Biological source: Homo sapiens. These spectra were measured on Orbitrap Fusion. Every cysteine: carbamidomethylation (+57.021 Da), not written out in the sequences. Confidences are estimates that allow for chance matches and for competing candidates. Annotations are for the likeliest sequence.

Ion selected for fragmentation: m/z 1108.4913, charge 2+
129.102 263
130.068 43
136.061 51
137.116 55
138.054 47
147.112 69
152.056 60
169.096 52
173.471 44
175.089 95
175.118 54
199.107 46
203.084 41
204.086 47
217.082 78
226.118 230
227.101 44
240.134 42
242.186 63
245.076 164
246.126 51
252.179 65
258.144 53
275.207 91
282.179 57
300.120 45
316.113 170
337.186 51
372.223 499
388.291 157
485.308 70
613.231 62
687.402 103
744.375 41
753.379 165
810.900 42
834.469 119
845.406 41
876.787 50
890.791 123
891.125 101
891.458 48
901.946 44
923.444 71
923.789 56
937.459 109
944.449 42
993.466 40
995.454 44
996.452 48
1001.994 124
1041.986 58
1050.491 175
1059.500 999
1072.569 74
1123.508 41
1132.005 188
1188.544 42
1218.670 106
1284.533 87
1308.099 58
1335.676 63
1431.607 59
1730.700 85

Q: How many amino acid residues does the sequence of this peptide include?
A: 19 residues long.

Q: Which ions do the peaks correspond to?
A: [(129.102, "y1-H2O"), (147.112, "y1"), (217.082, "a2"), (242.186, "int LK"), (245.076, "b2"), (275.207, "y2"), (300.120, "int PSD"), (316.113, "b3"), (388.291, "y3"), (485.308, "y4-H2O"), (687.402, "y6"), (744.375, "y13-H2O++"), (753.379, "y13++"), (810.900, "y14++"), (834.469, "y7"), (845.406, "y15-H3PO4++"), (901.946, "y16-H3PO4++"), (937.459, "y17-H3PO4++"), (1001.994, "y18-H3PO4++"), (1059.500, "prec-H3PO4++"), (1218.670, "y10"), (1284.533, "b12-H3PO4"), (1431.607, "b13-H3PO4"), (1730.700, "b16-H3PO4")]

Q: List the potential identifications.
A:
1. DEALS[+79.9663]DGDDLRDFPSDLKK: 99%

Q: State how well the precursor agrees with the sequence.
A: A theoretical m/z of 1108.4914 puts the error at -0.1 ppm.

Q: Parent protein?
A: DNA repair protein complementing XP-C cells (XPC, Q01831), residues 90 to 108.

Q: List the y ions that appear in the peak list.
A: y1, y2, y3, y6, y7, y10, y13 and y14.